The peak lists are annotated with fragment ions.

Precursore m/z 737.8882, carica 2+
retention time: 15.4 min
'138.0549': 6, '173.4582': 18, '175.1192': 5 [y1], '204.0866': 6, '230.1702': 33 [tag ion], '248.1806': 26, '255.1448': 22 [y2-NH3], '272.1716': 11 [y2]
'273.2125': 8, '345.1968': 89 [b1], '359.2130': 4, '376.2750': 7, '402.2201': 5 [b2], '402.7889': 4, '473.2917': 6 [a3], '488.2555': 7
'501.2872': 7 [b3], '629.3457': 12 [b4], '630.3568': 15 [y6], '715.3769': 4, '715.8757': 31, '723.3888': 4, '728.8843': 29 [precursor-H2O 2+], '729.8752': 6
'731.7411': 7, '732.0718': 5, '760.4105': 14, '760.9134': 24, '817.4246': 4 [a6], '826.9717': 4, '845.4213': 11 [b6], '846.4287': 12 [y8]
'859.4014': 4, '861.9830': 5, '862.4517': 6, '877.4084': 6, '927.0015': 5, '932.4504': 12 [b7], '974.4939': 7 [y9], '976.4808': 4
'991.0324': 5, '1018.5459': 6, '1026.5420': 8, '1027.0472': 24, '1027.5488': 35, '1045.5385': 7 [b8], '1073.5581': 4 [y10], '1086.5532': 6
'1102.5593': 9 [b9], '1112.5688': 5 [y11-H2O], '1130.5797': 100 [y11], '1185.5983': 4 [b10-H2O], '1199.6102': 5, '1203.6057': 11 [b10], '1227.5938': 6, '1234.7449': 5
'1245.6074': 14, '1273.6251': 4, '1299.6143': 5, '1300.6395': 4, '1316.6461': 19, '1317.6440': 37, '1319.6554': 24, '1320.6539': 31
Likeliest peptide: (+229.16)-N(+0.98)GVQSESLGTPR - 99%
PTMs: a TMT 6/10/11-plex tag on the N-terminus and deamidation on N1 | Error: -0.5 ppm | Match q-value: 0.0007 | Source protein: Cysteine-rich secretory protein LCCL domain-containing 2 (CRISPLD2, Q9H0B8) | Residues: 474-485 | Organism: Homo sapiens | Observed mass: 1473.762 Da | Order not shown by the fragments: S5-E6

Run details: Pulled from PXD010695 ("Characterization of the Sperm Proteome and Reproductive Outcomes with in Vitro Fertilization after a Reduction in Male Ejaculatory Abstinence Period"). The sample was prepared from Homo sapiens. Sample conditions: material: sperm from semen; clinical group: normal. The peptides come from proteins digested with trypsin. Note that the data were acquired on Orbitrap Fusion with HCD fragmentation.